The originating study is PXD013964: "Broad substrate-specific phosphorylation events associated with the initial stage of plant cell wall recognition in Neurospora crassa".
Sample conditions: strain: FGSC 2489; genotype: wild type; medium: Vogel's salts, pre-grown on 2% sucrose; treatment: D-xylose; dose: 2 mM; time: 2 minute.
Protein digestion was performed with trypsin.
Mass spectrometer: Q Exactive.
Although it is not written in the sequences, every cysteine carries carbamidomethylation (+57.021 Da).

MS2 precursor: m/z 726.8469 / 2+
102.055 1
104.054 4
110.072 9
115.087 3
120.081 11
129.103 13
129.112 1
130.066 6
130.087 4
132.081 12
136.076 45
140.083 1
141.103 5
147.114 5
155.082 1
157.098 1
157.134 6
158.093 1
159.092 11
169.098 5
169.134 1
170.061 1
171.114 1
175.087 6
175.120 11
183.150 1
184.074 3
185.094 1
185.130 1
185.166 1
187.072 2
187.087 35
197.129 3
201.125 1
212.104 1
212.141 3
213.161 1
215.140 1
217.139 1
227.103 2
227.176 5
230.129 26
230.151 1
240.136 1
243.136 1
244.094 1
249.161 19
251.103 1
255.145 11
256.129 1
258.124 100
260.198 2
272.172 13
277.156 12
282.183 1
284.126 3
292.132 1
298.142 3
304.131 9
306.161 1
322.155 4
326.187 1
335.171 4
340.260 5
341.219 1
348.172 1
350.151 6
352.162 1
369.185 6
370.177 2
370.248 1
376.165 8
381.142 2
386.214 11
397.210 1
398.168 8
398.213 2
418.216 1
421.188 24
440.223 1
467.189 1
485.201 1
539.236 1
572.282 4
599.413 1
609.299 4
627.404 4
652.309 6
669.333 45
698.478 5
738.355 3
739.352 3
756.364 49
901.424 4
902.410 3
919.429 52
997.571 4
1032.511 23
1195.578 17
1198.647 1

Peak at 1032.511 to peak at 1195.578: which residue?
The two peaks differ by 163.067; this matches tyrosine (Y), residue mass 163.063.

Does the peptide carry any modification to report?
No, there is none to report.

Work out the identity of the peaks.
102.06 Imm-E; 136.08 Imm-Y; 155.08 PG internal; 157.10 SP-CO internal; 158.09 y1-NH3; 159.09 Imm-W; 175.12 y1; 185.09 SP internal; 187.07 GE internal; 212.10 NP internal; 230.13 a2; 244.09 EN internal; 249.16 YL-CO internal; 251.10 YS internal; 255.15 y2-NH3; 258.12 b2; 272.17 y2; 277.16 YL internal; 284.13 PGE internal; 322.16 WY-CO internal; 335.17 y6 2+; 350.15 WY internal; 369.19 y3-NH3; 370.18 y7-NH3 2+; 386.21 y3; 398.17 PGEN internal; 421.19 b3; 572.28 y5; 652.31 y6-NH3; 669.33 y6; 738.36 y7-H2O; 756.36 y7; 901.42 y8-H2O; 902.41 y8-NH3; 919.43 y8; 1032.51 y9; 1195.58 y10

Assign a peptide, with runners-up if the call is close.
  AWYLYSPGENPR: 0.99

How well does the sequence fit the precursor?
Theoretical m/z = 726.8490, thus error = -2.8 ppm.

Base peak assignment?
m/z 258.124 = b2; the first 2 residues (AW), charge 1+.

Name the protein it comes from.
Large ribosomal subunit protein mL44 (mrpl3, Q7SA88), residues 402 to 413.